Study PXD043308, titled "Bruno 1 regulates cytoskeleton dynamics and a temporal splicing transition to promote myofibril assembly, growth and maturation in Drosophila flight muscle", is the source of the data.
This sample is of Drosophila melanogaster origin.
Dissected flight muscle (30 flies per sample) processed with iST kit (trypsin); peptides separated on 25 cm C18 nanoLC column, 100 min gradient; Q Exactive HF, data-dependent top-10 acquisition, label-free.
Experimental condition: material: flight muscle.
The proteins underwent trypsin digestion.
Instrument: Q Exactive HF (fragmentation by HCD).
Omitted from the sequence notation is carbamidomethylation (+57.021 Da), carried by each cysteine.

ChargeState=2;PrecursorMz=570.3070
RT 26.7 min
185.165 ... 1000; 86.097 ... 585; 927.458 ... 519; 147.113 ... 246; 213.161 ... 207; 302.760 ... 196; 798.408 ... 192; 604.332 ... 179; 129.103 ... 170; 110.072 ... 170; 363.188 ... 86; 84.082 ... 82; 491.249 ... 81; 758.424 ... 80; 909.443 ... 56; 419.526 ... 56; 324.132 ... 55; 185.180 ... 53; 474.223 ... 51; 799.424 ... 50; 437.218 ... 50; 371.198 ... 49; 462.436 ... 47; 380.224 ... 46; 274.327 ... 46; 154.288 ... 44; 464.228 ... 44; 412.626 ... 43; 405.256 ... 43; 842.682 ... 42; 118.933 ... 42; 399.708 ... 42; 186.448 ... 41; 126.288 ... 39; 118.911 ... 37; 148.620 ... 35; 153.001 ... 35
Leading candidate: VIEGHLQSEK
Conf.: 0.99
Modifications: none
Molecular formula: C49H82N14O17
Calculated mass: 1138.5982 Da
Mass error: +1.1 ppm
Observed mass: 1138.599 Da
Interpreted peaks:
a2 185.165
imm L/I 86.097
y8 927.458
y1 147.113
b2 213.161
y7 798.408
y5 604.332
y1-18 129.103
imm H 110.072
y3 363.188
imm K-17 84.082
y4 491.249
y8-18 909.443
int. EGH 324.132
y4-17 474.223
int. IEGH 437.218
y6^2 371.198
y8^2 464.228
y7^2 399.708